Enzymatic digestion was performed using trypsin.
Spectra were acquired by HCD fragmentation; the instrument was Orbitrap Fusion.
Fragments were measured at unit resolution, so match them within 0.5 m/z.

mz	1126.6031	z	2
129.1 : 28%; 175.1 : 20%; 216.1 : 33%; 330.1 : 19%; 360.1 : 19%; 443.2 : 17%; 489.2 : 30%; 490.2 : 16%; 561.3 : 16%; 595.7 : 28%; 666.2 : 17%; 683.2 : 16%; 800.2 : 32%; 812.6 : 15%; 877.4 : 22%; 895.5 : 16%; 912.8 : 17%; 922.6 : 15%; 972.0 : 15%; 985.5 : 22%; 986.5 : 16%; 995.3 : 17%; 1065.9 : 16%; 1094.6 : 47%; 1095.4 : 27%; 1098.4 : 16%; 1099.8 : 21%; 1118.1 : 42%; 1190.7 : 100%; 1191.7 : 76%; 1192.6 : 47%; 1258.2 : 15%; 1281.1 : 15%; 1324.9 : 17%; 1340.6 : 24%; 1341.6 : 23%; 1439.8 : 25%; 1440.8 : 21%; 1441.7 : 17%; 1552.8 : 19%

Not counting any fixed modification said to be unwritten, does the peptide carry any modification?
Nope.

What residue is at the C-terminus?
Arginine, written R.

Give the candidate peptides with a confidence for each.
NTNITGVIVNKLNAPVDEQGR (prob. 0.99)

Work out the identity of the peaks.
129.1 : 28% n/a; 175.1 : 20% y1; 216.1 : 33% b2; 330.1 : 19% b3; 360.1 : 19% y3; 443.2 : 17% b4; 489.2 : 30% y4; 490.2 : 16% n/a; 561.3 : 16% n/a; 595.7 : 28% n/a; 666.2 : 17% n/a; 683.2 : 16% b7-17; 800.2 : 32% y7; 812.6 : 15% n/a; 877.4 : 22% n/a; 895.5 : 16% b9-17; 912.8 : 17% n/a; 922.6 : 15% n/a; 972.0 : 15% n/a; 985.5 : 22% y9; 986.5 : 16% y9 13C; 995.3 : 17% n/a; 1065.9 : 16% n/a; 1094.6 : 47% n/a; 1095.4 : 27% n/a; 1098.4 : 16% y10; 1099.8 : 21% n/a; 1118.1 : 42% n/a; 1190.7 : 100% n/a; 1191.7 : 76% n/a; 1192.6 : 47% n/a; 1258.2 : 15% n/a; 1281.1 : 15% n/a; 1324.9 : 17% n/a; 1340.6 : 24% y12; 1341.6 : 23% y12 13C; 1439.8 : 25% y13; 1440.8 : 21% y13 13C; 1441.7 : 17% n/a; 1552.8 : 19% y14

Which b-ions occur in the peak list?
b2, b3 and b4.

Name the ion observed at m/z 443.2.
Ion b4 is the peak at m/z 443.2: the first 4 residues (NTNI), charge 1+.

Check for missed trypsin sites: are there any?
Cleavage was missed after K11, for a total of 1.